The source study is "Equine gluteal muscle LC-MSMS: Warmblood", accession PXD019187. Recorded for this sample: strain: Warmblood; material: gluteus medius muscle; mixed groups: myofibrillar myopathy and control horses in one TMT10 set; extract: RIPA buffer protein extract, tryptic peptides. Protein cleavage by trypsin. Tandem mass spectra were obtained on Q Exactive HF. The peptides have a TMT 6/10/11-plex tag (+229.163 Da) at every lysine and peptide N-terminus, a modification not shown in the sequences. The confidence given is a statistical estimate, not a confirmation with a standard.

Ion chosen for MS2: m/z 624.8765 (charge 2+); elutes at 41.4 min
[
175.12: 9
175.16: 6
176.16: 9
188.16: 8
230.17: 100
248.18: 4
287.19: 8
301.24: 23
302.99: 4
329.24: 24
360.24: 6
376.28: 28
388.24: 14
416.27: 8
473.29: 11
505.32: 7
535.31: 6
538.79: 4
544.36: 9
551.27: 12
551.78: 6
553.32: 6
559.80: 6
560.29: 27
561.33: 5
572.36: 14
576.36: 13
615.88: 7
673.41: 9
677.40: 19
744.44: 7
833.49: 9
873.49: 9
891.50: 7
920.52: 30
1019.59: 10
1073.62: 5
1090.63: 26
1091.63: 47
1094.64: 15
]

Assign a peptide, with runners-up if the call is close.
* VSGVTAEK | confident, 99%

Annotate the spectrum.
tag ion: 230.17
a1: 301.24
b1: 329.24
y1: 376.28
b2: 416.27
b3: 473.29
y2: 505.32
a4: 544.36
b4: 572.36
y3: 576.36
prec-H2O^2+: 615.88
b5: 673.41
y4: 677.40
b6: 744.44
y6: 833.49
b7: 873.49
y7: 920.52